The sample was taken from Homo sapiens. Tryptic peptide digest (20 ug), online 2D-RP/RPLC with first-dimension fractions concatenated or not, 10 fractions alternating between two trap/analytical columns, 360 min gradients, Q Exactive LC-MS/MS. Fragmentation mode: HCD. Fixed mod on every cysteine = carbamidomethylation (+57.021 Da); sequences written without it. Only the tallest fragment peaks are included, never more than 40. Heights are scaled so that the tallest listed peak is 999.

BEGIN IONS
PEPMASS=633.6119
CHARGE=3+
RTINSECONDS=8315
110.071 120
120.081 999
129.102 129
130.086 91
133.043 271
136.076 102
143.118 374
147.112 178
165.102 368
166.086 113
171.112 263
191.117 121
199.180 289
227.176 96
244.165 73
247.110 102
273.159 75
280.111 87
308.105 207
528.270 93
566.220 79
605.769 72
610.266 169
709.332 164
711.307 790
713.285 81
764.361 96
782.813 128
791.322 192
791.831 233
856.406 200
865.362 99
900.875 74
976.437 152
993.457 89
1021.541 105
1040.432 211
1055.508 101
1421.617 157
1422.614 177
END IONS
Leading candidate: VAFCPDDTHFVSSSSDK (99%)
Modified residues: only the fixed ones | Formula: C81H119N21O30S | Calculated mass: 1897.8152 Da | Mass error: -0.7 ppm | Source protein: Superkiller complex protein 8 (SKIC8, Q9GZS3) | Organism: Homo sapiens | Observed mass: 1897.814 Da | Residues whose order the peaks leave open: V1-A2, P5-T8, S12-D16
Peak assignments:
| m/z | ion |
|---|---|
| 147.112 | y(1) |
| 610.266 | y(6) |
| 709.332 | y(7) |
| 856.406 | y(8) |
| 993.457 | y(9) |
| 1421.617 | y(13) |
| 711.307 | y(13)++ |
| 791.322 | y(14)++ |
| 171.112 | b(2) |
| 129.102 | y(1)-H2O |
| 130.086 | y(1)-NH3 |
| 166.086 | y(3)-H2O++ |
| 976.437 | y(9)-NH3 |
| 782.813 | y(14)-NH3++ |
| 143.118 | a(2) |
| 280.111 | internal-FC-CO |
| 308.105 | internal-FC |
| 566.220 | internal-PDDTH |
| 713.285 | internal-PDDTHF |
| 110.071 | immonium H |
| 120.081 | immonium F |
| 133.043 | immonium C(cam) |
| 791.831 | y(14)++ isotope |
| 1422.614 | y(13) isotope |